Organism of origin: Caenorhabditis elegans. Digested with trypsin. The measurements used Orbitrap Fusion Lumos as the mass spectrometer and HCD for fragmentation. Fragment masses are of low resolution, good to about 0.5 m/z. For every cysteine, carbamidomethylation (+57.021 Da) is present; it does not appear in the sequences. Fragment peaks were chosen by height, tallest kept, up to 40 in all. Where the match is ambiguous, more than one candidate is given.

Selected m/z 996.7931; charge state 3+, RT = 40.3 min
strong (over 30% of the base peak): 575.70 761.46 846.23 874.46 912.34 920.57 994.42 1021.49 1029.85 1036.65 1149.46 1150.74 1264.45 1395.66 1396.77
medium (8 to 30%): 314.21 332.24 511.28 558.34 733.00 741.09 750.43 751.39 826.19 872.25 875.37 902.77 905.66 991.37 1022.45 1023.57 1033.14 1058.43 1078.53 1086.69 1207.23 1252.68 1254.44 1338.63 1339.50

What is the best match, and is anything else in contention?
FRCPEALFQPSFLGMESAGIHETSYN
Probability: 99%
Close rivals: n/a

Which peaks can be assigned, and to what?
511.28 (b8++), 575.70 (b9++), 741.09 (b12++), 750.43 (y6), 761.46 (b6), 826.19 (b14++), 872.25 (y16++), 874.46 (b7), 875.37 (b7 isotope), 920.57 (y8 or y17++), 991.37 (y9), 1021.49 (b8), 1022.45 (b8 isotope), 1058.43 (y19++), 1078.53 (y10), 1149.46 (b9), 1338.63 (y12), 1395.66 (y13), 1396.77 (y13 isotope)

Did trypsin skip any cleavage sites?
1, C-terminal to R2.

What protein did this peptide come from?
Actin-4 (act-4, P10986), residues 256 to 281; number of other genes with the same peptide: 1.

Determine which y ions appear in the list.
y6, y9, y10, y12, y13, y16 and y19.

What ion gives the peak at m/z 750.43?
m/z 750.43 is due to y6, that is, the last 6 residues (HETSYN), charge 1+.